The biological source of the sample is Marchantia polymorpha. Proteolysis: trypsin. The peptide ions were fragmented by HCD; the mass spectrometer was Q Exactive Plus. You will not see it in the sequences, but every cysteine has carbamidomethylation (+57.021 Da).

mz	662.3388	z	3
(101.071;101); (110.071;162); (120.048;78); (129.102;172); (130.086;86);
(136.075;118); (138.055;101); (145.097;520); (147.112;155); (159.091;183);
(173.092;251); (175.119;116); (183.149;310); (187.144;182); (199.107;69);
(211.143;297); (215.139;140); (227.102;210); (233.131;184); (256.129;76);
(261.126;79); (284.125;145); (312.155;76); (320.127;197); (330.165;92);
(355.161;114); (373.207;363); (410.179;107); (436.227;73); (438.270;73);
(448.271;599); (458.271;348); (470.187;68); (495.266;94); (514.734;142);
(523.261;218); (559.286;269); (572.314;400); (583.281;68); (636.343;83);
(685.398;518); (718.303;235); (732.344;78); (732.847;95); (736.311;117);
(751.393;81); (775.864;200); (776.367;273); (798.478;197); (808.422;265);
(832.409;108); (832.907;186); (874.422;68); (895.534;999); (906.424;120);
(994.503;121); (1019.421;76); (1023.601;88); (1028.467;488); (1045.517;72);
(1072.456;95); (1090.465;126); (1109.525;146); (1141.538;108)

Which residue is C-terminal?
Arginine (R).

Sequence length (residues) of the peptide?
Number of residues: 18.

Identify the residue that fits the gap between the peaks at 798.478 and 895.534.
The distance between the peaks is 97.056, which fits the residue mass of proline (P), 97.053.

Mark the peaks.
175.12 -> y1 +R, 458.27 -> y4 +PSV, 572.31 -> y5 +N, 685.40 -> y6 +L, 798.48 -> y7 +L, 895.53 -> y8 +P, 448.27 -> y8 2+, 1023.60 -> y10 +GA, 736.31 -> b6, 1019.42 -> b9 +PEG, 1090.47 -> b10 +A, 718.30 -> b6-H2O, 1072.46 -> b10-H2O, 284.13 -> int(DAP), 355.16 -> int(APEG), 438.27 -> int(PLLN), 136.08 -> immonium Y

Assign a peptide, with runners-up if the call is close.
1. EYKEDAPEGAPLLNPSVR (almost certain, 99%)
Probably mixed in: TAM(+15.99)LSGAGHLPQEDWPEK [z=3] - 147.11 -> y1, 173.09 -> b2, 320.13 -> b3, 373.21 -> y3, 559.29 -> y4, 1028.47 -> y8